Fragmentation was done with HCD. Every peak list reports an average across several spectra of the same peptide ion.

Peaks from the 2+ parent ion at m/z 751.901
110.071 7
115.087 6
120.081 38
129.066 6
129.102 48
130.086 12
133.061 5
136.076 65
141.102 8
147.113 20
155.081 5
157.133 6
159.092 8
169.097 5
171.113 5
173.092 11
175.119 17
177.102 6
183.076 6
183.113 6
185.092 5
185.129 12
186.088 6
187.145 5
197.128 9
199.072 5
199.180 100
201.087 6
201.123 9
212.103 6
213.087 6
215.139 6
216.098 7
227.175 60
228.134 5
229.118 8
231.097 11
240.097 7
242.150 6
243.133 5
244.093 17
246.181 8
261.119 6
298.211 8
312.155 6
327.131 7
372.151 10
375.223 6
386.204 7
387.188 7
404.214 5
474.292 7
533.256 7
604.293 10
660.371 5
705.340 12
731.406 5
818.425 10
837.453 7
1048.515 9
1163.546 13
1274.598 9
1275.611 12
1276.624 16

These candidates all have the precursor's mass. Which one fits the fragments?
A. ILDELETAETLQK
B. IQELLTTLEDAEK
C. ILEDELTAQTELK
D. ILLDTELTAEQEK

Best fit: D
Matched b and y ion counts: 3 for A, 2 for B, 3 for C and 10 for D.

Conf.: 0.99
Peak labels: 147.113 [y1+] | 404.214 [y3+] | 533.256 [y4+] | 604.293 [y5+] | 705.340 [y6+] | 818.425 [y7+] | 1048.515 [y9+] | 1163.546 [y10+] | 1276.624 [y11+] | 227.175 [b2+] | 129.102 [y1-H2O+] | 130.086 [y1-NH3+] | 386.204 [y3-H2O+] | 387.188 [y3-NH3+] | 199.180 [a2+]